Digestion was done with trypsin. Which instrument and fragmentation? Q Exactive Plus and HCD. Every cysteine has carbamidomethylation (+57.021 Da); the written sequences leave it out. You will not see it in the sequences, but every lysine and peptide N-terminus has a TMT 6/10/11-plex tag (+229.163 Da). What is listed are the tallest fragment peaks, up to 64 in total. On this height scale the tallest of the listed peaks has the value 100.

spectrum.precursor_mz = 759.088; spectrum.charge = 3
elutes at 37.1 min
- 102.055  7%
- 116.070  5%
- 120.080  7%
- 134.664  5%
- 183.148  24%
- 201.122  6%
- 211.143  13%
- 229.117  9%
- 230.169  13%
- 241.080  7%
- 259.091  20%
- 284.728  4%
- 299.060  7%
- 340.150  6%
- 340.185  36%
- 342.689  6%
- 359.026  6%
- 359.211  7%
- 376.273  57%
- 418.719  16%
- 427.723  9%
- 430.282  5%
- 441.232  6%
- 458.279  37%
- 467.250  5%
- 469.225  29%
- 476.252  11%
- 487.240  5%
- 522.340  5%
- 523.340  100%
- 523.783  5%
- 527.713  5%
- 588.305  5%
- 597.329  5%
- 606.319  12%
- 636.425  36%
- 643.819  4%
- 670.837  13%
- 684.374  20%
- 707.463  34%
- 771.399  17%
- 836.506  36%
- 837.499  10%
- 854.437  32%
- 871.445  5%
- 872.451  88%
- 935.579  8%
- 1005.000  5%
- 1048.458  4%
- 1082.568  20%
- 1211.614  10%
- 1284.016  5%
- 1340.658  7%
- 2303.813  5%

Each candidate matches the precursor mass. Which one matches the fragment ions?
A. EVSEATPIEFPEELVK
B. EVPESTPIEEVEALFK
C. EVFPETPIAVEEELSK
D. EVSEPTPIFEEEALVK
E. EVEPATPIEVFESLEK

B

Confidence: firm
Annotated peaks:
376.273: y1
523.340: y2
636.425: y3
707.463: y4
836.506: y5
935.579: y6
597.329: y8(2+)
359.211: b1
458.279: b2
684.374: b4
771.399: b5
872.451: b6
1211.614: b9
1340.658: b10
854.437: b6-18
430.282: a2
183.148: int(PI-28)
201.122: int(EV-28)
211.143: int(PI)
229.117: int(EV)
241.080: int(EE-18)
259.091: int(EE)
340.185: int(PIE)
441.232: int(TPIE)
469.225: int(PIEE)
102.055: imm(E)
120.080: imm(F)
230.169: cleaved tag